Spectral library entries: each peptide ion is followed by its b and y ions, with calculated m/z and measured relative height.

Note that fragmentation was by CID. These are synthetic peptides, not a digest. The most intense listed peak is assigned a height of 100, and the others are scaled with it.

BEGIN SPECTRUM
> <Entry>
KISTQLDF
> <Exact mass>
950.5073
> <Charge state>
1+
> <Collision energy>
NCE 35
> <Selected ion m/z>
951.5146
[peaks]
329.2183; 3 = b3 / 394.1973; 3 = y3 / 430.2660; 12 = b4 / 522.2559; 5 = y4 / 558.3246; 8 = b5 / 623.3035; 2 = y5 / 671.4086; 33 = b6 / 710.3356; 2 = y6 /
786.4356; 100 = b7 / 823.4196; 4 = y7
END SPECTRUM

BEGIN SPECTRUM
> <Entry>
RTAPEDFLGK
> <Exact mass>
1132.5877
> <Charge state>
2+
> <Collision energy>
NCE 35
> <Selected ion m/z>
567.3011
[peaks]
204.1343; 22 = y2 / 317.2183; 12 = y3 / 329.1932; 5 = b3 / 409.1956; 3 = b7^2 / 464.2867; 68 = y4 / 465.7376; 18 = b8^2 / 494.2484; 1 = b9^2 / 555.2885; 15 = b5 /
579.3137; 10 = y5 / 670.3155; 100 = b6 / 805.4091; 8 = y7 / 817.3839; 39 = b7 / 876.4462; 2 = y8 / 930.4680; 70 = b8 / 977.4938; 7 = y9 / 987.4894; 29 = b9
END SPECTRUM

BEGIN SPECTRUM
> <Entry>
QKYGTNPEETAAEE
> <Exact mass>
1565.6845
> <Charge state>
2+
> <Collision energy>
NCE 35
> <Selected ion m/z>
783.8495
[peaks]
277.1030; 5 = y2 / 348.1401; 8 = y3 / 419.1772; 6 = y4 / 420.2242; 4 = b3 / 477.2456; 1 = b4 / 520.2249; 11 = y5 / 524.2407; 2 = b9^2 / 578.2933; 4 = b5 /
610.2831; 10 = b11^2 / 645.8017; 20 = b12^2 / 649.2675; 5 = y6 / 692.3362; 34 = b6 / 710.3230; 100 = b13^2 / 719.8203; 19 = y13^2 / 875.3629; 49 = y8 / 918.4316; 6 = b8 /
989.4058; 6 = y9 / 1047.4741; 12 = b9 / 1147.4750; 5 = y11 / 1148.5219; 9 = b10 / 1219.5590; 11 = b11 / 1290.5961; 14 = b12 / 1310.5383; 15 = y12
END SPECTRUM

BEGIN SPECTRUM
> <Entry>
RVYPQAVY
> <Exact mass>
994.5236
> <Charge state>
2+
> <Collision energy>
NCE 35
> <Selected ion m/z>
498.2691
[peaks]
182.0812; 16 = y1 / 281.1496; 5 = y2 / 352.1867; 1 = y3 / 358.1979; 24 = b6^2 / 407.7321; 100 = b7^2 / 419.2401; 8 = b3 / 480.2453; 8 = y4 / 577.2980; 6 = y5 /
644.3515; 3 = b5 / 715.3886; 22 = b6 / 814.4570; 38 = b7
END SPECTRUM

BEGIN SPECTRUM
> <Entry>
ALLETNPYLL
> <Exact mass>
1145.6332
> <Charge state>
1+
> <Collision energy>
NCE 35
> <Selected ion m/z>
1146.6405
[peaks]
427.2551; 2 = b4 / 505.3021; 16 = y4 / 528.3028; 2 = b5 / 619.3450; 6 = y5 / 642.3457; 21 = b6 / 720.3926; 6 = y6 / 739.3985; 2 = b7 / 849.4352; 3 = y7 /
902.4618; 23 = b8 / 962.5193; 8 = y8 / 1015.5459; 100 = b9
END SPECTRUM

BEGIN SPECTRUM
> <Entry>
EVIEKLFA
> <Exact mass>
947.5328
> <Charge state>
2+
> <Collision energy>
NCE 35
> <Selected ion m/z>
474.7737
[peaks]
229.1183; 16 = b2 / 237.1234; 48 = y2 / 239.6548; 1 = y4^2 / 342.2024; 5 = b3 / 350.2074; 12 = y3 / 360.7182; 100 = y6^2 / 410.2524; 3 = y7^2 / 430.2498; 16 = b7^2 /
478.3024; 9 = y4 / 607.3450; 82 = y5 / 712.4240; 6 = b6 / 720.4291; 47 = y6 / 859.4924; 5 = b7
END SPECTRUM

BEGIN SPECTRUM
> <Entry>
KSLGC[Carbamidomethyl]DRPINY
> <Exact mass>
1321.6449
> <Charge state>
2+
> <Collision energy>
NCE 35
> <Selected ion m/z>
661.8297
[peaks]
216.1343; 5 = b2 / 296.1241; 11 = y2 / 329.2183; 3 = b3 / 331.1523; 2 = b6^2 / 386.2398; 4 = b4 / 409.2082; 4 = y3 / 457.7293; 3 = b8^2 / 469.2134; 1 = y7^2 /
497.7242; 5 = y8^2 / 506.2609; 18 = y4 / 514.2713; 26 = b9^2 / 546.2704; 6 = b5 / 554.2662; 4 = y9^2 / 571.2928; 77 = b10^2 / 597.7822; 11 = y10^2 / 777.3890; 19 = y6 /
817.3985; 24 = b7 / 914.4512; 4 = b8 / 937.4196; 17 = y7 / 994.4411; 66 = y8 / 1027.5353; 18 = b9 / 1107.5251; 50 = y9 / 1141.5782; 2 = b10 / 1194.5571; 100 = y10
END SPECTRUM

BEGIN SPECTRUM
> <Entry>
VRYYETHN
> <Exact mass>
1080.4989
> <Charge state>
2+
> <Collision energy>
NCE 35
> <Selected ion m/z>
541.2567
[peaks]
256.1768; 4 = b2 / 270.1197; 13 = y2 / 371.1674; 33 = y3 / 406.7005; 2 = b6^2 / 419.2401; 2 = b3 / 475.2299; 100 = b7^2 / 491.7225; 5 = y7^2 / 500.2100; 4 = y4 /
582.3035; 8 = b4 / 663.2733; 2 = y5 / 711.3461; 73 = b5 / 812.3937; 57 = b6 / 826.3366; 8 = y6 / 949.4526; 10 = b7
END SPECTRUM